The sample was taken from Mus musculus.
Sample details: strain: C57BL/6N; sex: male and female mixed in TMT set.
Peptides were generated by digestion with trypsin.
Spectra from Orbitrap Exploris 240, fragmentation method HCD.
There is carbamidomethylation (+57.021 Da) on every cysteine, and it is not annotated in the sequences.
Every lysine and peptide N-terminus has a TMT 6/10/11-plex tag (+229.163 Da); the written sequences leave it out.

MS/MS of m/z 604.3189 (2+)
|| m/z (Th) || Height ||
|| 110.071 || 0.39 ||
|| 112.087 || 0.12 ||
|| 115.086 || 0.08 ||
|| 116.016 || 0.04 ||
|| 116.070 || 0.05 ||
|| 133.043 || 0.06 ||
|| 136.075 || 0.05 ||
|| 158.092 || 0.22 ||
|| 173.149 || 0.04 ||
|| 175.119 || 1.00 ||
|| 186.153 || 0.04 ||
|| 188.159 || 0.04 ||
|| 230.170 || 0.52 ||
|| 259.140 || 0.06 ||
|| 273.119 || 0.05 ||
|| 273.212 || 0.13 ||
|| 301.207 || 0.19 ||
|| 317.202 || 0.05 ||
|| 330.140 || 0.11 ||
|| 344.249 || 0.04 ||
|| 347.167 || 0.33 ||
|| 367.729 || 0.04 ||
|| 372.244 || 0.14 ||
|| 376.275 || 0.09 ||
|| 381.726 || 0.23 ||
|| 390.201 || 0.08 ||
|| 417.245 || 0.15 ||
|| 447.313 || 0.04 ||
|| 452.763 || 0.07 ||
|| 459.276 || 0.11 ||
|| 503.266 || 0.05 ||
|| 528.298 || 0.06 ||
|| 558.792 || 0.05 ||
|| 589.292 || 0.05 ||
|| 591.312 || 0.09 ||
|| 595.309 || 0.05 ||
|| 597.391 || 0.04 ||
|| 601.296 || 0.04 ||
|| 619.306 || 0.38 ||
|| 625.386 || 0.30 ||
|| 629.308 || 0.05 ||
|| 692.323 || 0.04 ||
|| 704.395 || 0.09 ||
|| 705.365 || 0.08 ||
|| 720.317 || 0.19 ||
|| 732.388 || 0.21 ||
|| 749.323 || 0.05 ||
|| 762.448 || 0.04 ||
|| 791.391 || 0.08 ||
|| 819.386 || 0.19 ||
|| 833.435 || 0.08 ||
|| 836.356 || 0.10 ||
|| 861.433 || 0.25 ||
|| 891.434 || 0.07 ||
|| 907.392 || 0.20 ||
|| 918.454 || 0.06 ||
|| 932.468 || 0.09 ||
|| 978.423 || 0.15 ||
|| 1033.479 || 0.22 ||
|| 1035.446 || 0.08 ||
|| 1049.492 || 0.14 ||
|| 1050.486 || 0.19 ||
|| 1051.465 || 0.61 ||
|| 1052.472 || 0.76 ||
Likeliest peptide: SGEGCVITR
Match confidence: firm
Mass error: +0.2 ppm; Intensity explained: 30%; Cleavages seen: 6 of 8; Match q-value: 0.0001; Species: Mus musculus; Residues the ladder does not order: G2-E3, G4-C5
Ions assigned: {"112.087": "imm. R-NH3", "133.043": "imm. C(cam)", "158.092": "y1-NH3", "175.119": "y1", "230.170": "intact tag", "259.140": "y2-NH3", "317.202": "b1", "503.266": "b3", "595.309": "precursor-H2O²⁺", "692.323": "a5", "705.365": "y6", "720.317": "b5", "791.391": "a6", "819.386": "b6", "891.434": "y8", "932.468": "b7"}
Probable second peptide in the scan: AASCLEGDR, 2+, precursor 604.30. Ions: y3 347.167, b2 372.244, b3 459.276, y5 589.292, b4 619.306, b5 732.388, y6 749.323, y7 836.356, b6 861.433, y8 907.392, b7 918.454, b8 1033.479